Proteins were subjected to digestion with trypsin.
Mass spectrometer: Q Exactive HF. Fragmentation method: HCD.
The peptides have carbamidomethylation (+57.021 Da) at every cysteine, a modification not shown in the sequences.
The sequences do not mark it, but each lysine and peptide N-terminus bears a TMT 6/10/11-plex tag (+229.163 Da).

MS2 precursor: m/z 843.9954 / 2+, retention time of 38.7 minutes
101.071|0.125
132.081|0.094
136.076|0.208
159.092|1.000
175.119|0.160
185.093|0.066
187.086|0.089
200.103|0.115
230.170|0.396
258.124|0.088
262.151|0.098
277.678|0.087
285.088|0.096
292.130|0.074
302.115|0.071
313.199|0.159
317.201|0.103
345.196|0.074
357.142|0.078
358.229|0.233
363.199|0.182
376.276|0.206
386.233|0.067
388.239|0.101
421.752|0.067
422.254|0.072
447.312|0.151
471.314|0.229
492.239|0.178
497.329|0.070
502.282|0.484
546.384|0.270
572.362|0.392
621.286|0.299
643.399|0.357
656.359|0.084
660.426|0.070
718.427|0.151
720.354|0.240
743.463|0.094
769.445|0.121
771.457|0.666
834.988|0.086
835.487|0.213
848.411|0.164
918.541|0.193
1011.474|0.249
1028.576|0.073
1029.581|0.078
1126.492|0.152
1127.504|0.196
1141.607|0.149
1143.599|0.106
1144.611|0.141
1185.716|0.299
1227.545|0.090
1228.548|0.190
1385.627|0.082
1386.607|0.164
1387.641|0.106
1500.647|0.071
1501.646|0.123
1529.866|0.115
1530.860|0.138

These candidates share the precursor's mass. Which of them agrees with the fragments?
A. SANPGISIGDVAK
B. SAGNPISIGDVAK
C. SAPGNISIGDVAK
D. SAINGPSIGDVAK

SANPGISIGDVAK, labeled A. Matched b and y ion counts: 12 for A, 10 for B, 10 for C and 9 for D.

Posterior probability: 99%
Interpreted peaks:
| m/z | ion |
|---|---|
| 502.282 | b3 |
| 230.170 | whole tag |
| 643.399 | y4-H2O |
| 1185.716 | y10 |
| 546.384 | y3 |
| 835.487 | p-NH3 2+ |
| 376.276 | y1 |
| 918.541 | y7 |
| 718.427 | y5 |
| 447.312 | y2 |
| 1141.607 | b10 |
| 769.445 | b6 |
| 317.201 | b1 |
| 388.239 | b2 |
| 834.988 | p-H2O 2+ |
| 656.359 | b5 |
Probably mixed in: QITAQAWDGTTDYQVEETSR, 3+, precursor 843.41. Ions: y1 175.119, y2 262.151, y3 363.199, b2 471.314, y4 492.239, b3 572.362, y5 621.286, y6 720.354, b5 771.457, y7 848.411, y8 1011.474, b7 1028.576, b8 1143.599, y10 1227.545, y12 1385.627, y13 1500.647